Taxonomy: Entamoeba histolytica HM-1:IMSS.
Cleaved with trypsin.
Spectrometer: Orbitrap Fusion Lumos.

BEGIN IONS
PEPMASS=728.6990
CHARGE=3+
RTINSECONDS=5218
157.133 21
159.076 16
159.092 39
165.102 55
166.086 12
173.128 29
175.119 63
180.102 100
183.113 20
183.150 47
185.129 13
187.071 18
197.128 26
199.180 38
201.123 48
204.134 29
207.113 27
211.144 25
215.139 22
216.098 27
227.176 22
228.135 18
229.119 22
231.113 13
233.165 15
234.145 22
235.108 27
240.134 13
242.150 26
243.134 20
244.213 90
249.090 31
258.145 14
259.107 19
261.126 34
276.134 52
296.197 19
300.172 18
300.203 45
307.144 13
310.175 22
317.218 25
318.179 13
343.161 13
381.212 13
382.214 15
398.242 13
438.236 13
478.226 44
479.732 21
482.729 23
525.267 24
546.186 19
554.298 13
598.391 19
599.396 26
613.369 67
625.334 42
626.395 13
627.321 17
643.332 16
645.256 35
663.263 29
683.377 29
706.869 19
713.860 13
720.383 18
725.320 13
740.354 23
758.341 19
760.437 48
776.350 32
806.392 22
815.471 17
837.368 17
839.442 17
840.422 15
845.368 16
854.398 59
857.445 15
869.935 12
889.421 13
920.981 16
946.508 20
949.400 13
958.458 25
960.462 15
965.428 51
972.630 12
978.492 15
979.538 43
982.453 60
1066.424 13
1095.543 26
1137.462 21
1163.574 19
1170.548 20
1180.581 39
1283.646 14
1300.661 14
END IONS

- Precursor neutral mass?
  The neutral mass is 2183.075 Da, from (m/z − 1.00728) × 3.

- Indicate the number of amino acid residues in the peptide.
  19 residues long.

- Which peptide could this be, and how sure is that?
  ESAM[+15.9949]EVLLSLIQNNTSQYK
Confidence: very strong

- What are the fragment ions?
  310.175 [y2], 438.236 [y3], 482.729 [y8-H2O++], 525.267 [y4], 546.186 [b5-H2O], 645.256 [b6-H2O], 663.263 [b6], 740.354 [y6], 758.341 [b7-H2O], 776.350 [b7], 837.368 [y7-NH3], 854.398 [y7], 889.421 [b8], 958.458 [b9-H2O], 965.428 [y8-NH3], 982.453 [y8], 1095.543 [y9]